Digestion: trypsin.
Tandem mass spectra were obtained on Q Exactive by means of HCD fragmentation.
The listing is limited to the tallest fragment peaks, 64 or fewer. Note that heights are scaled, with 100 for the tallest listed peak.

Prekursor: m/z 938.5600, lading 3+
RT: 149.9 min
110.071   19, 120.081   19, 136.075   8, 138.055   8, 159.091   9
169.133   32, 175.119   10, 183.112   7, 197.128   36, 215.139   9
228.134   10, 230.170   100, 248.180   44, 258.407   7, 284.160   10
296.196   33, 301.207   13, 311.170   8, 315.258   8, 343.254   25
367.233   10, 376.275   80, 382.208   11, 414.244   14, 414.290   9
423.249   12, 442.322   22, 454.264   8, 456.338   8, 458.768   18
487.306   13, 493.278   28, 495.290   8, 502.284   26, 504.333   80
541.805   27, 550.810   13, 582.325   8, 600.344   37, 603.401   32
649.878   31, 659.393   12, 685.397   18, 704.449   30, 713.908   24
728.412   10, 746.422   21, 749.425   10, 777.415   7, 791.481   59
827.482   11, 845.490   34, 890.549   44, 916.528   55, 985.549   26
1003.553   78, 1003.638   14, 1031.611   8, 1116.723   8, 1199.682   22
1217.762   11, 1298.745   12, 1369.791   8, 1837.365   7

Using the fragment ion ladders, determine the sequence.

The 3+ precursor at m/z 938.5600 corresponds to a neutral mass of 2812.658 Da.

y ions, from the C-terminus, starting at water plus a proton (19.018):
y1 376.275: +357.257 = K(+229.16)
y2 504.333: +128.058 = Q
y3 603.401: +99.068 = V
y4 704.449: +101.048 = T
y5 791.481: +87.032 = S
y6 890.549: +99.068 = V
y7 1003.638: +113.089 = L/I
y8 1116.723: +113.085 = L/I
y9 1217.762: +101.039 = T
Remaining mass between the last y ion and MH+: 1595.90 = a gap (residues unknown)

b ions in order from the N-terminus, measured from a proton (1.007):
b1 301.207: +300.200 = A with the terminal +229.16
b2 414.290: +113.083 = L/I
b? 659.393: +245.103 = a gap that could be M + N
b? 746.422: +87.029 = S
b? 845.490: +99.068 = V
b? 916.528: +71.038 = A
b? 1003.553: +87.025 = S
b? 1199.682: +196.129 = a gap that could be P + V
b? 1298.745: +99.063 = V
b? 1369.791: +71.046 = A

The complement of y 1217.762 lies 227.12 from b 1369.791: a gap that could be A + R, or L/I + N, or Q + V

Result: (+229.16)-AL<245.103>SVAS<196.129>VA<227.12>TLLVSTVQK(+229.16), incomplete where a mass is shown. Leu and Ile weigh the same, so both are written L.

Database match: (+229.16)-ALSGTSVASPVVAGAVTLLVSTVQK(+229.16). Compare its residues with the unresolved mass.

245.103 = SGT (calculated 245.101)
196.129 = PV (calculated 196.121)
227.12 = GAV (calculated 227.127)
The peptide's calculated mass is 2812.668 Da.

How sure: 99%
Annotation: 169.133 internal-PV-CO; 197.128 internal-PV; 215.139 internal-TL; 228.134 internal-VQ; 230.170 tag ion; 284.160 internal-SPV; 296.196 internal-PVV; 301.207 b1; 367.233 internal-PVVA; 376.275 y1; 414.290 b2; 487.306 y2-NH3; 495.290 internal-PVVAGA; 504.333 y2; 603.401 y3; 659.393 b5; 704.449 y4; 728.412 b6-H2O; 746.422 b6; 791.481 y5; 827.482 b7-H2O; 845.490 b7; 890.549 y6; 916.528 b8; 985.549 b9-H2O; 1003.553 b9; 1003.638 y7; 1116.723 y8; 1199.682 b11; 1217.762 y9; 1298.745 b12; 1369.791 b13